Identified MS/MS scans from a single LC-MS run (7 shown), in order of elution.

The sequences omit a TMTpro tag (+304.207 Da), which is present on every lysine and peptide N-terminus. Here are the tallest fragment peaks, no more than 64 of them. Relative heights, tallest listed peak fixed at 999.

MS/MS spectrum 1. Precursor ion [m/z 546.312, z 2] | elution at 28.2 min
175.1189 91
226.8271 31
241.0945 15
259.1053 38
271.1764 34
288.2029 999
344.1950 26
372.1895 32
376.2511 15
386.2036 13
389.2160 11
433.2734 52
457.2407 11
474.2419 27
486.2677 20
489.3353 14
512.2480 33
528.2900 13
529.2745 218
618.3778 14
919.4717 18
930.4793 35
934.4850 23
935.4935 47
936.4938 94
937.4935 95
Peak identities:
y1 +R 175.1189
y4 +GNQ 474.2419
b1 +A 376.2511
b2 +I 489.3353
b3 +E 618.3778
Sequence: AIEGNQR (0.90)

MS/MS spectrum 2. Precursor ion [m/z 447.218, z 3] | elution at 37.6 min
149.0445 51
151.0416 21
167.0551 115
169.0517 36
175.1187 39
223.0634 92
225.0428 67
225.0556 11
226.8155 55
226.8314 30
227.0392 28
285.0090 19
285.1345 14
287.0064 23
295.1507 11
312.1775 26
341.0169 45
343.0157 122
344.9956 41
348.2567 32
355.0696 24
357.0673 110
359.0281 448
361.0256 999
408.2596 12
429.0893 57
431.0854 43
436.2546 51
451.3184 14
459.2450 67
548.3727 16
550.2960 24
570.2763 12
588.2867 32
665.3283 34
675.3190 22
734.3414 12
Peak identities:
y1 +R 175.1187
y2 +H 312.1775
y3 +F 459.2450
y4 +E 588.2867
y5 +S 675.3190
b1 +M 436.2546
b2 +N 550.2960
b3 +D 665.3283
y2-17 295.1507
y4-18 570.2763
b4-18 734.3414
a1 408.2596
Sequence: MNDSEFHR (0.90)

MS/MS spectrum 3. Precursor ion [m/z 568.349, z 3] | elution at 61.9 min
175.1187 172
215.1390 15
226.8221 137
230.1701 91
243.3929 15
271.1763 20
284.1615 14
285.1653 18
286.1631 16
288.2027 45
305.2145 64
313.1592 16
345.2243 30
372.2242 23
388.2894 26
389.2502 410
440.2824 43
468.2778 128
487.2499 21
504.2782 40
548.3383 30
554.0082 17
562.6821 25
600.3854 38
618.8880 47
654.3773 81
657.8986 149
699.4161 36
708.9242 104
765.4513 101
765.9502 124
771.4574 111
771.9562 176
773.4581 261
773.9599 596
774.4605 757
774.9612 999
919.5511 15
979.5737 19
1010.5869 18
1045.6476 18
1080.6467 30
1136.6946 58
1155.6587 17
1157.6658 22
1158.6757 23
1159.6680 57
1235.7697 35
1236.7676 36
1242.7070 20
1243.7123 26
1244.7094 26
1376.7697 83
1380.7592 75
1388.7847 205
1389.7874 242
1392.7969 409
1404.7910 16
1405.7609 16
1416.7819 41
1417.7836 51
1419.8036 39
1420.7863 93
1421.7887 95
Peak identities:
y1 +R 175.1187
y2 +I 288.2027
y3 +T 389.2502
y4 +D 504.2782
y7 +SLK 1136.6946
y8 +V 1235.7697
b1 +Y 468.2778
b3 +VS 654.3773
b5^2 +LK 600.3854
b6^2 +D 657.8986
y2-17 271.1763
y3-17 372.2242
y4-17 487.2499
y5-17 919.5511
b7-18^2 699.4161
a1 440.2824
tag ion 305.2145
y8 iso1 1236.7676
Sequence: YVSLKDTIR (0.99)

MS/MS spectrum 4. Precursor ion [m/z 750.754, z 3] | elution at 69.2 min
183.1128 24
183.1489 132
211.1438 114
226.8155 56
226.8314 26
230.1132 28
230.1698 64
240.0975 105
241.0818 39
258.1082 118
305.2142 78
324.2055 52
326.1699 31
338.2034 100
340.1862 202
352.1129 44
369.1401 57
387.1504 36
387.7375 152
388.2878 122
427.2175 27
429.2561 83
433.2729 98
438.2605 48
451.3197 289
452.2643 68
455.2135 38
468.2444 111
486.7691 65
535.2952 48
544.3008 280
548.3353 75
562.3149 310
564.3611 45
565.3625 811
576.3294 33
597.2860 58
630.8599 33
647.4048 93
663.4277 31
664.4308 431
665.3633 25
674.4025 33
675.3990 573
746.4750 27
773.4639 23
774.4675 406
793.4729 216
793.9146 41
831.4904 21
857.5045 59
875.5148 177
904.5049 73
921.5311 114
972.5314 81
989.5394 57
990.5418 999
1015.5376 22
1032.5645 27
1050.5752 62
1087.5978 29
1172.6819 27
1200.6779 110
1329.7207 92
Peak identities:
y1 +K 451.3197
y2 +N 565.3625
y3 +V 664.4308
y4 +E 793.4729
y5 +Q 921.5311
y6 +E 1050.5752
y8^2 +PL 630.8599
b1 +Q 433.2729
b2 +E 562.3149
b3 +I 675.3990
b4 +V 774.4675
b5 +T 875.5148
b6 +D 990.5418
b7 +P 1087.5978
b8 +L 1200.6779
b9 +E 1329.7207
y2-17 548.3353
y3-17^2 324.2055
y5-17 904.5049
y5-18^2 452.2643
y6-18 1032.5645
b2-18 544.3008
b5-18 857.5045
b6-18 972.5314
a3 647.4048
a4 746.4750
a8 1172.6819
internal-PL-28 183.1489
internal-PL 211.1438
internal-EQ-28 230.1132
internal-EQ-18 240.0975
internal-EQ 258.1082
internal-DPL 326.1699
internal-PLE 340.1862
internal-EQE-18 369.1401
internal-EQE 387.1504
internal-TDPL 427.2175
internal-DPLE 455.2135
internal-PLEQ 468.2444
internal-PLEQE 597.2860
tag ion 305.2142
Sequence: QEIVTDPLEQEVNK (0.99)

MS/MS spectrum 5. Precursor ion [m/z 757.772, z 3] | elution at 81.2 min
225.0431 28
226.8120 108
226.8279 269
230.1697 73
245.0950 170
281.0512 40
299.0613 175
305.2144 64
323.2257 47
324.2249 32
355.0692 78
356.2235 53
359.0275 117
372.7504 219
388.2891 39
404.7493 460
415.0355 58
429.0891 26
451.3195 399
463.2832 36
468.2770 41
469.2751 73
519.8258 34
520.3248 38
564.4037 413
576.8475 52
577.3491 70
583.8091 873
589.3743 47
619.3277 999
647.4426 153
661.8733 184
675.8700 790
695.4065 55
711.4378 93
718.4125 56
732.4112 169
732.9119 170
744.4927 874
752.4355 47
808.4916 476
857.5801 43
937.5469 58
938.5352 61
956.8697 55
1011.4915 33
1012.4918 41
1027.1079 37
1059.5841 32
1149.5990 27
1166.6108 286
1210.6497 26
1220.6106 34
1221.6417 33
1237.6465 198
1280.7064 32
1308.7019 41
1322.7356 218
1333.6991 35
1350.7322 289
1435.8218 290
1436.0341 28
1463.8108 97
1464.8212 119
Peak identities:
y1 +K 451.3195
y2 +L 564.4037
y3 +M(+15.99) 711.4378
y3^2 356.2235
b4 808.4916
b4^2 404.7493
b5 +E 937.5469
b5^2 469.2751
b8 +GGD 1166.6108
b8^2 583.8091
b9 +A 1237.6465
b9^2 619.3277
b10 +L 1350.7322
b10^2 675.8700
b11 +I 1463.8108
b11^2 732.4112
y3-64 647.4426
y3-64^2 324.2249
y4-64 744.4927
y5-64 857.5801
b9-17 1220.6106
b10-17 1333.6991
a10 1322.7356
a11 1435.8218
internal-PM(+15.99) 245.0950
tag ion 305.2144
b11^2 iso1 732.9119
b11 iso1 1464.8212
Sequence: RFSLEGGDALIPM(+15.99)LK (0.99)

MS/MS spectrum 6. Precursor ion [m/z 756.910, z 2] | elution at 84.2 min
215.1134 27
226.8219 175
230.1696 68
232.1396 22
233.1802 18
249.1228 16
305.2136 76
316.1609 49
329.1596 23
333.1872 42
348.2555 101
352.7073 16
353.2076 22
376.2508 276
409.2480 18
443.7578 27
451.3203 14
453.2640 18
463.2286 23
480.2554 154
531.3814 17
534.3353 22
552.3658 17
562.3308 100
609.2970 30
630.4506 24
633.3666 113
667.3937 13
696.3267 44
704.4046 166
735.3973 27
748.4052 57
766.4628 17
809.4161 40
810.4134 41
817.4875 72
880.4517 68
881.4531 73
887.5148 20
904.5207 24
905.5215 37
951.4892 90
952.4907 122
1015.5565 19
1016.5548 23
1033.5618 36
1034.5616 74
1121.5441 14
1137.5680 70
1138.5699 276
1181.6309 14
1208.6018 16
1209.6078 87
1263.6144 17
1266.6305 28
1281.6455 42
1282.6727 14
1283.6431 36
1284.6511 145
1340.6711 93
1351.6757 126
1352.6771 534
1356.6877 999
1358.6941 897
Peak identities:
y2 +GR 232.1396
y3 +T 333.1872
y4 +F 480.2554
y5 +E 609.2970
y6 +S 696.3267
y7 +L 809.4161
y8 +A 880.4517
y9 +A 951.4892
y10 +W 1137.5680
b1 +A 376.2508
b2 +W 562.3308
b3 +A 633.3666
b4 +A 704.4046
b5 +L 817.4875
b6 +S 904.5207
b7 +E 1033.5618
y2-17 215.1134
y3-17 316.1609
y4-17 463.2286
b7-18 1015.5565
a1 348.2555
a2 534.3353
internal-WAA 329.1596
tag ion 305.2136
y7 iso1 810.4134
y8 iso1 881.4531
b7-18 iso1 1016.5548
Sequence: AWAALSEFTGR (0.99)

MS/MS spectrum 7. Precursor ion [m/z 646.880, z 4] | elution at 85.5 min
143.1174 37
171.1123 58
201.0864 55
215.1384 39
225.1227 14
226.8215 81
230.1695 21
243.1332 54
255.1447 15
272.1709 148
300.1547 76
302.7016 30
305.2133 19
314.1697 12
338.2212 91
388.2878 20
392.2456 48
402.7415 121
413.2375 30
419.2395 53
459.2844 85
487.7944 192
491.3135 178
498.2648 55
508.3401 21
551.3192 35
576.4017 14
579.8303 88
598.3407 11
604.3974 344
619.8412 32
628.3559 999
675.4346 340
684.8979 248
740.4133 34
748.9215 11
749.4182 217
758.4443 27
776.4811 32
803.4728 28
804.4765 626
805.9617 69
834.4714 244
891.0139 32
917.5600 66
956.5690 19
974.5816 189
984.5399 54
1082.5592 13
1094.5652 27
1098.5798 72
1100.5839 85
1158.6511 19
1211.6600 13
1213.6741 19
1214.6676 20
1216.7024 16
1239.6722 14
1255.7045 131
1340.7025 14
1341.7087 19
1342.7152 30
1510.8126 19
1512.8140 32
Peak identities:
y2 +PR 272.1709
y4 +PE 498.2648
y7^2 +GNK 551.3192
y8 +G 1158.6511
y8^2 579.8303
y9 +P 1255.7045
y9^2 628.3559
y9^3 419.2395
y10^2 +L 684.8979
y11^2 +E 749.4182
y12^2 +L 805.9617
y13^2 +G 834.4714
y14^2 +L 891.0139
b1 +S 392.2456
b2 +V 491.3135
b3 +L 604.3974
b4 +A 675.4346
b5 +E 804.4765
b6 +L 917.5600
b7 +G 974.5816
b9 +LE 1216.7024
y2-17 255.1447
y9-17^2 619.8412
y11-18^2 740.4133
b7-18 956.5690
a3 576.4017
a5 776.4811
internal-LG-28 143.1174
internal-LG 171.1123
internal-AE 201.0864
internal-EL-28 215.1384
internal-EL-18 225.1227
internal-EL 243.1332
internal-ELG 300.1547
internal-LAE 314.1697
internal-VLAE 413.2375
internal-PGGNK 758.4443
tag ion 305.2133
Sequence: SVLAELGLELPGGNKPEPR (0.99)

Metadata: Cleavage enzyme: trypsin. The data come from Orbitrap Fusion Lumos.